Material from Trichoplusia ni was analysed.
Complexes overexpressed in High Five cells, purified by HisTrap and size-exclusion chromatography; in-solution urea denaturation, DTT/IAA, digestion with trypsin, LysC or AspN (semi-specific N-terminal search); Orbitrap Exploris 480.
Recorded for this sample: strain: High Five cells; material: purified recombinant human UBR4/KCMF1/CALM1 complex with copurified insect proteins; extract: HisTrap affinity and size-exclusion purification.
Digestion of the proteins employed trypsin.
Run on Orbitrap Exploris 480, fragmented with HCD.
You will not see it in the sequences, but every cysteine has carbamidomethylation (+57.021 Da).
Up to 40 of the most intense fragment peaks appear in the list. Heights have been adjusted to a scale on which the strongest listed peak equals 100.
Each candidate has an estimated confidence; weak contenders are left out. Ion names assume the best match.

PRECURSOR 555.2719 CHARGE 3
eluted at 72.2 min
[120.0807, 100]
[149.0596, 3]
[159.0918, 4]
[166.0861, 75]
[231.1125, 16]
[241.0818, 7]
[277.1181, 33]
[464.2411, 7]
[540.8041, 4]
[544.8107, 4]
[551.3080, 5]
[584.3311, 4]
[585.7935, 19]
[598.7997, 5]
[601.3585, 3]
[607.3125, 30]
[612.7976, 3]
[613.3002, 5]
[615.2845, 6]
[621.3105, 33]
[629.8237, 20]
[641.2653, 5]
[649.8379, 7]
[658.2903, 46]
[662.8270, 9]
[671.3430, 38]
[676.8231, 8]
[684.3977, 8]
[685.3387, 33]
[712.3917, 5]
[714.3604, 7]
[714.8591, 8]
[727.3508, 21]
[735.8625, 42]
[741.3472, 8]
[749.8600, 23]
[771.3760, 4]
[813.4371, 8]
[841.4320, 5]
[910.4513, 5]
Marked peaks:
* 166.09 = y1
* 658.29 = b5
* 771.38 = b6
* 464.24 = b7^2+
* 585.79 = b9^2+
* 621.31 = b10^2+
* 685.34 = b11^2+
* 749.86 = b12^2+
* 277.12 = y2-H2O
* 641.27 = b5-NH3
* 910.45 = b7-NH3
* 612.80 = b10-NH3^2+
* 676.82 = b11-NH3^2+
* 741.35 = b12-NH3^2+
* 120.08 = immonium F
* 159.09 = immonium W
* 613.30 = b10-NH3^2+ iso1
Leading candidate: [Carbamyl]-TRNQDIRWGAQEF (leaning)